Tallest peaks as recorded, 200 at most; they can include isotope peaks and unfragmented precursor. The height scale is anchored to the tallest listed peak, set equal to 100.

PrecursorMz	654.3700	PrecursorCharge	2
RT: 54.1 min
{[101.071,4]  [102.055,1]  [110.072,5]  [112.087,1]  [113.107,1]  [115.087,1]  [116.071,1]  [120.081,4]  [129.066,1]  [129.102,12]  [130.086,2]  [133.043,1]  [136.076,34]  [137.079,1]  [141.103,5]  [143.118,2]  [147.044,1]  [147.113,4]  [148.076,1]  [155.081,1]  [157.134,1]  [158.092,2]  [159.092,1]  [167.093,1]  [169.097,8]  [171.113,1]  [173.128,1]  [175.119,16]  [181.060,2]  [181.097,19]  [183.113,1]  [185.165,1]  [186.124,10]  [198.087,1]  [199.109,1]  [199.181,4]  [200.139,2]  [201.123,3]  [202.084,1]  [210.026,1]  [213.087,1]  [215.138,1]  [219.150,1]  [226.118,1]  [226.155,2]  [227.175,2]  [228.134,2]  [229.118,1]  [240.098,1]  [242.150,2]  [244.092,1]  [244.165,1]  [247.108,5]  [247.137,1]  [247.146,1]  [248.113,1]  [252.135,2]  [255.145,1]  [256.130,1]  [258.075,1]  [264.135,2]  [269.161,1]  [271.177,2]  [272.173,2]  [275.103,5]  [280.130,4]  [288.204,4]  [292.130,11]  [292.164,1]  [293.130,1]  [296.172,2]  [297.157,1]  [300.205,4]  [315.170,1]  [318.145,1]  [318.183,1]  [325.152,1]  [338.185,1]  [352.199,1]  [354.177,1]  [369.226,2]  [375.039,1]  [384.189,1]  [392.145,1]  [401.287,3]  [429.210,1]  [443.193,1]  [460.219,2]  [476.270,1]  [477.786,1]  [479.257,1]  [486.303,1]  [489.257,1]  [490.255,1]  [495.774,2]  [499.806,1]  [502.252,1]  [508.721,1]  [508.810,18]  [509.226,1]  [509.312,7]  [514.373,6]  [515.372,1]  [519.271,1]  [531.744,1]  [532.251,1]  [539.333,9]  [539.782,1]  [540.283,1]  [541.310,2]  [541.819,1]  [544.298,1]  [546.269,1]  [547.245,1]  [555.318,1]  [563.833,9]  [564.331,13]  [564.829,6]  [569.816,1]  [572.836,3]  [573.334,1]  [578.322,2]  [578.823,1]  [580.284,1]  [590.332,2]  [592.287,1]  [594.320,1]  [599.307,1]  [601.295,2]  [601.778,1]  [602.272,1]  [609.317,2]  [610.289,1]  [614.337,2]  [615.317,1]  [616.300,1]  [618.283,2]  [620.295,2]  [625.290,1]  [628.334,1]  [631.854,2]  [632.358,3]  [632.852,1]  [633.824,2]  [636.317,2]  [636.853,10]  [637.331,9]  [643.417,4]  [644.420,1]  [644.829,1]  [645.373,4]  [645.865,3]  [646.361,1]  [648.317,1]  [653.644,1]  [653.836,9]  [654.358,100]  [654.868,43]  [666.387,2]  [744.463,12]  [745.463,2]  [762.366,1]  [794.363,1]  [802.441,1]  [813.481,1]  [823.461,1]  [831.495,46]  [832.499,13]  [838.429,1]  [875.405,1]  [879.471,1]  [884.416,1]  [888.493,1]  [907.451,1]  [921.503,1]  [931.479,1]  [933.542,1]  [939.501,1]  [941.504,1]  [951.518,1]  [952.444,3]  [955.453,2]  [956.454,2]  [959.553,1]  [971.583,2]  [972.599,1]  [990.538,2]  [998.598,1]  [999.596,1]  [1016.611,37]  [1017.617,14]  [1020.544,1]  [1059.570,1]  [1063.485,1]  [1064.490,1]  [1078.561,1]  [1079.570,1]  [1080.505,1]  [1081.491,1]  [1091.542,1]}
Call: YQK[+57.0215]STELLIR
Estimated confidence: probable
Chemical formula: C58H98N16O18 | Calculated monoisotopic mass: 1306.7245 Da | Intensity explained: 40% | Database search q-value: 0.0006 | Measured neutral mass: 1306.725 Da | Residues whose order the peaks leave open: none
Peaks accounted for: {"175.119": "y1", "288.204": "y2", "401.287": "y3", "514.373": "y4", "643.417": "y5", "744.463": "y6", "831.495": "y7", "1016.611": "y8", "508.810": "y8^2", "572.836": "y9^2", "292.130": "b2", "794.363": "b6", "907.451": "b7", "1020.544": "b8", "158.092": "y1-NH3", "271.177": "y2-NH3", "813.481": "y7-H2O", "998.598": "y8-H2O", "499.806": "y8-H2O^2", "563.833": "y9-H2O^2", "564.331": "y9-NH3^2", "275.103": "b2-NH3", "460.219": "b3-NH3", "546.269": "b4-H2O", "264.135": "a2", "199.181": "int(LL-CO)", "227.175": "int(LL)", "101.071": "imm(Q)", "102.055": "imm(E)", "112.087": "imm(R-NH3)", "136.076": "imm(Y)", "137.079": "imm(Y)+i", "509.312": "y8^2+i", "515.372": "y4+i", "564.829": "y9-NH3^2+i", "573.334": "y9^2+i", "644.420": "y5+i", "745.463": "y6+i", "832.499": "y7+i", "999.596": "y8-H2O+i", "1017.617": "y8+i"}

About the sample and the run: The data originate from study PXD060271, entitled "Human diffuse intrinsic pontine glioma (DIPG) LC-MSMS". The sample under study is from Homo sapiens. The study examines how H3.3K27M oncohistones drive CREB5/ID1 expression to sustain stem-like states in diffuse intrinsic pontine glioma (DIPG) cells, and how CREB5 works with the chromatin remodeler BRG1. This dataset is an anti-Flag immunoprecipitation mass spectrometry experiment in DIPG cells, comparing a Flag-tagged bait with an empty vector control. Sample details: material: cells; extract: anti-Flag immunoprecipitation. The proteins were cleaved with trypsin. Spectra from Q Exactive HF, fragmentation method HCD.